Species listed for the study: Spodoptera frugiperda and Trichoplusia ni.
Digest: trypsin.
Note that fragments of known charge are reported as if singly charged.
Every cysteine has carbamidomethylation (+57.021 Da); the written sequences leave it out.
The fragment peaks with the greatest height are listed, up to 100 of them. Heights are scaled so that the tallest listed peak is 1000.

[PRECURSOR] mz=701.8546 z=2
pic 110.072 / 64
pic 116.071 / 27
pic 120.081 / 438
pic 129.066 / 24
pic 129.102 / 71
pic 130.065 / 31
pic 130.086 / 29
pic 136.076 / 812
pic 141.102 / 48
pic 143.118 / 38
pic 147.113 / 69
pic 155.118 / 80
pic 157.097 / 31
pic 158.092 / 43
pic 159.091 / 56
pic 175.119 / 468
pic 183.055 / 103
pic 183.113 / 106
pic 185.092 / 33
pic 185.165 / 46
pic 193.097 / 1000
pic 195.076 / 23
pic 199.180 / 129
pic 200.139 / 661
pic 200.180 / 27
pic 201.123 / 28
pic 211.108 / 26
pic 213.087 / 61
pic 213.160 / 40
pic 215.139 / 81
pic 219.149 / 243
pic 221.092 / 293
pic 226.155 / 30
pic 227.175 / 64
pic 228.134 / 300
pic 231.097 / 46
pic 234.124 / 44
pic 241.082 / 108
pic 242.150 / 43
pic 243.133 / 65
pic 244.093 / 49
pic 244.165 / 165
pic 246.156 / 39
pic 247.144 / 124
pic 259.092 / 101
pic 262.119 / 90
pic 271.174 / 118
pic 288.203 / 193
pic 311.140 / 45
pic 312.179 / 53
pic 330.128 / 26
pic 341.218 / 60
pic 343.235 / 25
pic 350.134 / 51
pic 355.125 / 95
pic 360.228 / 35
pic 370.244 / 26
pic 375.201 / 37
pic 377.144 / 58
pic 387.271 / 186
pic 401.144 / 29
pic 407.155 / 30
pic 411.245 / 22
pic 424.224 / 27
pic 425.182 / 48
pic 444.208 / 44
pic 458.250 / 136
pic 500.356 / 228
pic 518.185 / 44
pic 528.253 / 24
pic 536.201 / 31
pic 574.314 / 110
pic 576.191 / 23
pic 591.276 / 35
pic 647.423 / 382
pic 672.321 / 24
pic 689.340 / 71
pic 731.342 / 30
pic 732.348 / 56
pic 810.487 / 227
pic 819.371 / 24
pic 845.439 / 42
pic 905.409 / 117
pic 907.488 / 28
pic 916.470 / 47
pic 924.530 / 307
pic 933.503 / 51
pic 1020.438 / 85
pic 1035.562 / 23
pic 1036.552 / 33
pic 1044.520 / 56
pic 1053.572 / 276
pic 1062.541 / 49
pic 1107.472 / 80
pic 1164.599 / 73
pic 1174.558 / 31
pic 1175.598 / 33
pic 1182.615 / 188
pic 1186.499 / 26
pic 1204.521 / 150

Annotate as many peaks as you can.
Imm-F = 120.081; Imm-Y = 136.076; y_1-NH3 = 158.092; y_1 = 175.119; internal LV-CO = 185.165; a_2 = 193.097; internal LV = 213.160; b_2 = 221.092; internal EE-CO = 231.097; internal EE-H2O = 241.082; internal EN = 244.093; internal EE = 259.092; y_2-NH3 = 271.174; y_2 = 288.203; internal YF = 311.140; b_3 = 350.134; internal FLV = 360.228; y_3-NH3 = 370.244; y_3 = 387.271; internal ENY = 407.155; internal YFL = 424.224; internal NYF = 425.182; y_4 = 500.356; internal YEEN = 536.201; b_5-NH3 = 576.191; y_5 = 647.423; y_6 = 810.487; y_7 = 924.530; y_8-H2O = 1035.562; y_8-NH3 = 1036.552; y_8 = 1053.572; y_9-H2O = 1164.599; y_9 = 1182.615

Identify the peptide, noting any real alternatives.
- GYEENYFLVIR [firm, 99%]